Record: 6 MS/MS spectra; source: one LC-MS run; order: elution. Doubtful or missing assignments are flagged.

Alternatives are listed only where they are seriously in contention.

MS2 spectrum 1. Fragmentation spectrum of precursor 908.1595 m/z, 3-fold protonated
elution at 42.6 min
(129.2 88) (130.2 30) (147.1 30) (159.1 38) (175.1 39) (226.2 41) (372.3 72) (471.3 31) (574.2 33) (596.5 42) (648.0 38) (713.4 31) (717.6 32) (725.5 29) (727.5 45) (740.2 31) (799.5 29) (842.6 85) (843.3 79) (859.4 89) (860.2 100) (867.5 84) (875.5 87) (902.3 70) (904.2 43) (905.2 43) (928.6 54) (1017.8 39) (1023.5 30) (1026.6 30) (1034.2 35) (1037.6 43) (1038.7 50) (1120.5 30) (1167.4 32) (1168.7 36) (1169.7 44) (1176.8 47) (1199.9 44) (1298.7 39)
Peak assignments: y1-H2O (129.2), y1 (147.1), y3 (372.3), b16++ (843.3), b25+++ (859.4), y8 (867.5), y10 (1037.6), y11 (1168.7)
Call: VPHSEHAKAPMGPLTMGLPLAVDPKK via the M+1 peak, probability 90%
Chemical formula: C122H201N33O33S2; Share of listed intensity explained: 27%; Backbone bonds with an ion: 5 of 25; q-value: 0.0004; From protein: Nuclear receptor corepressor 2 (Ncor2, Q9WU42)

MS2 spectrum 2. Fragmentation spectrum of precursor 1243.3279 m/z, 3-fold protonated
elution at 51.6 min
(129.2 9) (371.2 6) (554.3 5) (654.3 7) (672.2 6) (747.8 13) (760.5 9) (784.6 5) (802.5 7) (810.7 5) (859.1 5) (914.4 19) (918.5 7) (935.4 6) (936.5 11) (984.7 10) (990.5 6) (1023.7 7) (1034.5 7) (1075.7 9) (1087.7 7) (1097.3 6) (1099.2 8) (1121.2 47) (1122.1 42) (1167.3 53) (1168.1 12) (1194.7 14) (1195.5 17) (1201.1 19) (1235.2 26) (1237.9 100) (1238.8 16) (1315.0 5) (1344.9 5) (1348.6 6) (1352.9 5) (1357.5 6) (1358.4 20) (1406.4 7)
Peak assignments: y1-H2O (129.2), b6 (654.3), y15++ (810.7), b34+++ or y34-H2O+++ (1194.7)
Call: KTPEVVQSTRPIIEGSISQGTPIKFDNNSGQSAIK via the M+1 peak, probability 30%; alternatively KTPEVVQSTRPIIEGSISQGTPIKFDN[+0.9840]NSGQSAIK, probability 10%; alternatively KTPEVVQSTRPIIEGSISQGTPIKFDNN[+0.9840]SGQSAIK, probability 5%; alternatively KTPEVVQSTRPIIEGSISQGTPIKFDNNSGQ[+0.9840]SAIK, probability 5%; alternatively other, probability 50%

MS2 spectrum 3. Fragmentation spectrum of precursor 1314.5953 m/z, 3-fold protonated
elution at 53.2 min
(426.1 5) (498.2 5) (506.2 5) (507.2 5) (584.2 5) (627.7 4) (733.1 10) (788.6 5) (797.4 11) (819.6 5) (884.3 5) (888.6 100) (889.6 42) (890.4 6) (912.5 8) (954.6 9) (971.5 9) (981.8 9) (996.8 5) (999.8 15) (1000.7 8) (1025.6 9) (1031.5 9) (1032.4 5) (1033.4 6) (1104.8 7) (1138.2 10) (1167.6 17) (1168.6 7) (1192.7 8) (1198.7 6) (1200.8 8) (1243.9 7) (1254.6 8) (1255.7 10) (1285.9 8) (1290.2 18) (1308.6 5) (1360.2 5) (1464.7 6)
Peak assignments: y11++ (584.2), y14++ (733.1), y7 (797.4), y8 (884.3), y9 (971.5), y19++ or b21-H2O++ (981.8), y31-H2O+++ (1031.5), y11 (1167.6), y11 isotope (1168.6), y12 (1254.6), y14 (1464.7)
Call: EGGSLANDSPGDGYHSGAGYSPDGVEPISPVSSPSLTHDK via the M+1 peak, probability 45%; alternatively EGGSLAN[+0.9840]DSPGDGYHSGAGYSPDGVEPISPVSSPSLTHDK, probability 10%; alternatively other, probability 45%
Either deamidation, or the instrument picked a heavier isotope.

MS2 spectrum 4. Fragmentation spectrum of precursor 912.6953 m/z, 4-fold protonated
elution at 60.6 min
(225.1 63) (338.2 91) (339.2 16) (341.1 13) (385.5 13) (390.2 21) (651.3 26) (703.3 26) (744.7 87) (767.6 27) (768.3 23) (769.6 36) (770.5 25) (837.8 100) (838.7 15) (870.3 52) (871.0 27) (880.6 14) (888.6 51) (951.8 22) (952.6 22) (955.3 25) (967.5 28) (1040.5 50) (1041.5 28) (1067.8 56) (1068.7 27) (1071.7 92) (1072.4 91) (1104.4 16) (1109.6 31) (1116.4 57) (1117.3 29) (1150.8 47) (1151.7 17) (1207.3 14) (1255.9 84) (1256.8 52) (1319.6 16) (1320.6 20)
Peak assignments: b2 (225.1), b3 (338.2), y3 (390.2), b6 (651.3), y20+++ or b21-H3PO4+++ (744.7), y22+++ or y23-H3PO4+++ (837.8), y23+++ or b15++ (870.3), prec-H3PO4++++ (888.6), y17++ (955.3), y25+++ or y26-H3PO4+++ (967.5), b9 (1040.5), b9 isotope (1041.5), y19++ (1067.8), y29+++ (1104.4), y30-H3PO4+++ or a10 (1109.6), y20++ (1116.4), y21-H3PO4++ (1150.8), y22-H3PO4++ (1207.3), y23-H3PO4++ or y22++ (1255.9), b12-H3PO4 (1319.6), y24-H3PO4++ (1320.6)
Call: SHIPSEPYEPIS[+79.9663]PPQGPAVHEKQDSMLLLSQR, probability 75%; alternatively SHIPSEPY[+79.9663]EPISPPQGPAVHEKQDSMLLLSQR, probability 5%; alternatively other, probability 20%
The site of the modification is ambiguous.

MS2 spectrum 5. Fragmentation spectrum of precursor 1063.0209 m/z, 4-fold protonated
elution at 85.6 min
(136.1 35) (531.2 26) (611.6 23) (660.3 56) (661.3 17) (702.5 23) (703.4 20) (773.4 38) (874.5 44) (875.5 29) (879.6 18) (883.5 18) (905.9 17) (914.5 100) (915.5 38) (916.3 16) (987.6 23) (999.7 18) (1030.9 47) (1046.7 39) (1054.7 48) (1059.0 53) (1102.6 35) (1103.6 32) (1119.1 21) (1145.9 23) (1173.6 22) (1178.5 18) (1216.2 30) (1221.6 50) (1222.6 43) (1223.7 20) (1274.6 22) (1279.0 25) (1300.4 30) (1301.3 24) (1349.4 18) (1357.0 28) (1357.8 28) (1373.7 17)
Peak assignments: imm(Y) (136.1), y4 (531.2), b12++ (611.6), y5 (660.3), y5 isotope (661.3), y6 (773.4), y7 (874.5), y7 isotope (875.5), b9 (914.5), b9 isotope (915.5), y8 (987.6), y9 (1102.6), y10 (1173.6), b12 (1221.6), b12 isotope (1222.6), y11 (1274.6), b26++ (1300.4), b27++ (1357.0), y12 (1373.7)
Call: RLGDGEASQPPLPESPPQSQLN[+0.9840]GGDALYVTADLTLENNQR, probability 50%; alternatively RLGDGEASQ[+0.9840]PPLPESPPQSQLNGGDALYVTADLTLENNQR, probability 10%; alternatively RLGDGEASQPPLPESPPQSQ[+0.9840]LNGGDALYVTADLTLENNQR, probability 10%; alternatively RLGDGEASQPPLPESPPQ[+0.9840]SQLNGGDALYVTADLTLENNQR, probability 10%; alternatively other, probability 20%
The site of the modification is ambiguous.

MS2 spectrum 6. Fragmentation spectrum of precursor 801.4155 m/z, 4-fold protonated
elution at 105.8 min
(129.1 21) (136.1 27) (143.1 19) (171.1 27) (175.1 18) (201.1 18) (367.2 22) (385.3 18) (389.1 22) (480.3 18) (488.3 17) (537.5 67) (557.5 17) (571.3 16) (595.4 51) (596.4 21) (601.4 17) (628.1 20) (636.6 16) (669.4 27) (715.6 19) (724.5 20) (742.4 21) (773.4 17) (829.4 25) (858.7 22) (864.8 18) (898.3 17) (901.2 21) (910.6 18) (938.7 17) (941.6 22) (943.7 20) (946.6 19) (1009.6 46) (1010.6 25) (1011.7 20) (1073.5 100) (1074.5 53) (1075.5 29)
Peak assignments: a2 (143.1), b2 (171.1), y1 (175.1), y3++ (201.1), b4-H2O (367.2), b4 (385.3), b5-H2O or y4-H2O (480.3), y9++ (537.5), y5 (595.4), y5 isotope (596.4), b7-H2O or y12++ (724.5), b7 (742.4), y9 (1073.5), y9 isotope (1074.5)
Call: AVLTIDETGTEAAAVTVLQM[+15.9949]VPM[+31.9898]SMPPILR, probability 20%; alternatively AVLTIDETGTEAAAVTVLQM[+15.9949]VPMSM[+31.9898]PPILR, probability 20%; alternatively other, probability 60%
The site of the modification is ambiguous.

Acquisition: Taxon: Mus musculus. The study examines the order of chromatin and transcription changes during X chromosome loss of activity, induced by doxycycline-driven Xist expression in female mouse embryonic stem cells. To find HDAC3 interaction partners, anti-FLAG immunoprecipitations from endogenously 3xFLAG-tagged HDAC3 cells were compared with untagged parental cells by label-free mass spectrometry, in five replicates each. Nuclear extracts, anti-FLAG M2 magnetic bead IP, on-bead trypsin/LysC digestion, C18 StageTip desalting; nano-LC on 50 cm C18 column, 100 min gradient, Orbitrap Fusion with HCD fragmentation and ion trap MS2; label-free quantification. Conditions of this sample: strain: TX1072 female embryonic stem cell line or derived clone; material: embryonic stem cell nuclear extract; extract: anti-FLAG immunoprecipitation, on-bead digest. The proteins were cleaved with trypsin. Measured on Orbitrap Fusion (HCD). Fragment masses are of low resolution, good to about 0.5 m/z.